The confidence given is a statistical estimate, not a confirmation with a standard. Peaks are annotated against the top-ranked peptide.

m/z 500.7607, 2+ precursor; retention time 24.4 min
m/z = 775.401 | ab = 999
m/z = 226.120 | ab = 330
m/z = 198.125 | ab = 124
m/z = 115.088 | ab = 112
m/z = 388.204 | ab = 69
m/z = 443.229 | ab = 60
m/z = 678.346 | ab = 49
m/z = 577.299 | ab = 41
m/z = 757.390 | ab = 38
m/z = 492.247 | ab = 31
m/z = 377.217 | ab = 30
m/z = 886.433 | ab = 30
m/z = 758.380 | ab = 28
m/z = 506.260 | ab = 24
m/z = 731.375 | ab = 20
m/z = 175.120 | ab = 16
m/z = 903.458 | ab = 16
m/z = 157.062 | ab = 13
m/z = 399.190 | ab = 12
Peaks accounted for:
- y1, 175.120
- y3, 377.217
- y4, 506.260
- y5, 577.299
- y6, 678.346
- y7, 775.401
- y7^2+, 388.204
- y8, 903.458
- b2, 226.120
- y7-18, 757.390
- y7-17, 758.380
- y8-17, 886.433
- y8-18^2+, 443.229
- a2, 198.125
- parent-17^2+, 492.247
- internal PTAE, 399.190
Likeliest peptide: PQPTAETTR [0.99]
Mods: none | Molecular formula: C41H69N13O16 | Bonds covered: 7 of 8 | Protein: Beta-arrestin-1 (ARRB1, P49407) | Protein positions: 180-188 | Residues whose order the peaks leave open: none

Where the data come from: Sample source (organism): Homo sapiens. Fragmentation used: HCD.